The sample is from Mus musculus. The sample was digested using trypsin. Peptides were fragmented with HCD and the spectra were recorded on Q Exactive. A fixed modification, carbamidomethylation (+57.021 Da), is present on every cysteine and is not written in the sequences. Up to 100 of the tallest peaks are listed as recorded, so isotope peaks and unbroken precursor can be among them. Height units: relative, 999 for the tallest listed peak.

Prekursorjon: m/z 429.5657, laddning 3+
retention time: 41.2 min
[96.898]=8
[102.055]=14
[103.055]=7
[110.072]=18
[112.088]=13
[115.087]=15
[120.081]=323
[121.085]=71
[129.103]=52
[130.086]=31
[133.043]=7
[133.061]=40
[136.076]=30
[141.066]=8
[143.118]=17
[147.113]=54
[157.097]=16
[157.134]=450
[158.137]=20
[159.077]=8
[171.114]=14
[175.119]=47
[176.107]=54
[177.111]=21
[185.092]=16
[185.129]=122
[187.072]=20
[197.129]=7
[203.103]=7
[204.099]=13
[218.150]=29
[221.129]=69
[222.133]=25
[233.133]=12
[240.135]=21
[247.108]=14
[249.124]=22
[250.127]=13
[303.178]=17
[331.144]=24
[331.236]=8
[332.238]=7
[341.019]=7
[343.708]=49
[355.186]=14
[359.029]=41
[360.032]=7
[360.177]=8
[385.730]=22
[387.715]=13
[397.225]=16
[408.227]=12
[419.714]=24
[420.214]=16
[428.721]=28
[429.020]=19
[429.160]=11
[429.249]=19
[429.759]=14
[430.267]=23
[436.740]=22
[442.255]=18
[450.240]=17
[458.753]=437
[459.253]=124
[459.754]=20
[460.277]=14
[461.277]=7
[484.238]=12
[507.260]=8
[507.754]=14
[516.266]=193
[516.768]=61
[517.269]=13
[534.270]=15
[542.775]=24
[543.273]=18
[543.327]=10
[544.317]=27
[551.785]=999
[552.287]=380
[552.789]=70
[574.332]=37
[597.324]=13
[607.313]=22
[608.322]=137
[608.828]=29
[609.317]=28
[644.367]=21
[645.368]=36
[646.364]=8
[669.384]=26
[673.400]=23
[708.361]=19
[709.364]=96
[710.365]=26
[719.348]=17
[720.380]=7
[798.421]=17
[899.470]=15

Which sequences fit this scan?
ALADTENLRQR (almost certain, 99%)

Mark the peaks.
y1	175.119
y2	303.178
y5^2+	343.708
y6^2+	408.227
y7^2+	458.753
y8^2+	516.266
y9^2+	551.785
y10^2+	608.322
b2	185.129
y3-17	442.255
y5-17	669.384
y6-17	798.421
y7-17	899.470
y7-17^2+	450.240
y8-18^2+	507.260
y8-17^2+	507.754
y9-18^2+	542.775
a2	157.134
internal-AD-28	159.077
internal-AD	187.072
E immonium	102.055
R-17 immonium	112.088
a2 isotope	158.137
y7^2+ isotope	459.253
y7^2+ 2nd isotope	459.754
y8^2+ isotope	516.768
y8^2+ 2nd isotope	517.269
y9-18^2+ isotope	543.273
y9^2+ isotope	552.287
y9^2+ 2nd isotope	552.789
y10^2+ isotope	608.828
Looks chimeric with: FTM[Oxidation]ELAK, charge 2, m/z 428.22; its peaks: y1 147.113, y2 218.150, b2 249.124, y3 331.236, y4 460.277, y5 607.313, y6 708.361